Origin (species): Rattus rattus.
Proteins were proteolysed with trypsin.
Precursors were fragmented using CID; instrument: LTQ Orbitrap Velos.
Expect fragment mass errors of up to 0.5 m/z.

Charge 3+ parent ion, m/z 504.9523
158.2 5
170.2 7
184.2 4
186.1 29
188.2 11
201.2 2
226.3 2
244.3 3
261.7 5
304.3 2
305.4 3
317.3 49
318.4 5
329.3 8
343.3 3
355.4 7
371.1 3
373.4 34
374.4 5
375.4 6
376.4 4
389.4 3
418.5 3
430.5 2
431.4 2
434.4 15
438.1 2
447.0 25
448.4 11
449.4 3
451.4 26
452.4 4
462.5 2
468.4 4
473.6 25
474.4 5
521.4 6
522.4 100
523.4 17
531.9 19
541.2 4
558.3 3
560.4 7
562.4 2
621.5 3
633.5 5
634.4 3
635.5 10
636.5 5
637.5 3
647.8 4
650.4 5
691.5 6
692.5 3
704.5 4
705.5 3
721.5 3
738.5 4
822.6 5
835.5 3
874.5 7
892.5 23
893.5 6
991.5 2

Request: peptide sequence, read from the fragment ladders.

The neutral mass calculated from the precursor m/z 504.9523 and charge 3+ is 1511.835 Da.

y ions read from the C-terminal end; the starting point is water plus a proton (19.018):
y1 451.4: +432.4 = K(+304.21)
y2 522.4: +71.0 = A
y3 621.5: +99.1 = V
Whole peptide (MH+) minus the last y ion: 891.3 = a gap that this step does not resolve

b series, N-terminal residue first, counted from a proton (1.007):
b1 434.4: +433.4 = E with the terminal +304.21
b2 521.4: +87.0 = S
b3 650.4: +129.0 = E
b4 721.5: +71.1 = A
b5 835.5: +114.0 = N
b6 892.5: +57.0 = G
b7 991.5: +99.0 = V
MH+ less water exceeds the last b ion by 503.3, corresponding to a gap (could be A + K(+304.21), in either order)

Record: peptide [iTRAQ8plex]-ESEANGVAK[iTRAQ8plex], matched; mass 1511.840 Da, calculated.

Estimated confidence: high
Ions assigned: 434.4 -> b1, 447.0 -> b6(2+), 451.4 -> y1, 452.4 -> y1 M+1, 521.4 -> b2, 522.4 -> y2, 523.4 -> y2 M+1, 621.5 -> y3, 650.4 -> b3, 721.5 -> b4, 835.5 -> b5, 874.5 -> b6-H2O, 892.5 -> b6, 893.5 -> b6 M+1, 991.5 -> b7